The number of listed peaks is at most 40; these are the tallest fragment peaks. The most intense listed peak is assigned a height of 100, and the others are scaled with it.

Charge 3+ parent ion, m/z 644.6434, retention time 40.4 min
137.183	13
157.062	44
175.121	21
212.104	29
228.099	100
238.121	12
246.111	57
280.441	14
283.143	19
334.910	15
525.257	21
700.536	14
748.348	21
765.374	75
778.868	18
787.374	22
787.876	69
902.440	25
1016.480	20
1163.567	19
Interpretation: SSALPNAQFNHPMFSQR
Certainty: 0.90
PTMs: none
Calculated monoisotopic mass: 1930.9108 Da
Intensity explained: 72%
Bond coverage: 6 of 16
Protein: Uncharacterized protein LOC113498982 isoform X1 (LOC113498982, A0A7E5W497)
Position in protein: 514-530
Taxon: Trichoplusia ni
Precursor neutral mass: 1930.908 Da
Fragment annotation: b2-H2O (157.062); y1 (175.121); internal PN (212.104); b3-H2O (228.099); b3 (246.111); internal PNA (283.143); y6-NH3 (748.348); y6 (765.374); y13-NH3^2 (778.868); y13^2 (787.374); y7 (902.440); y8 (1016.480)

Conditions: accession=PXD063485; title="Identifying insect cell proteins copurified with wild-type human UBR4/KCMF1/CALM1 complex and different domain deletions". The sample material stems from Trichoplusia ni. Conditions of this sample: strain: High Five cells; material: purified recombinant human UBR4/KCMF1/CALM1 complex with copurified insect proteins; extract: HisTrap affinity and size-exclusion purification. For digestion, trypsin was used. Acquisition: HCD on Orbitrap Exploris 480.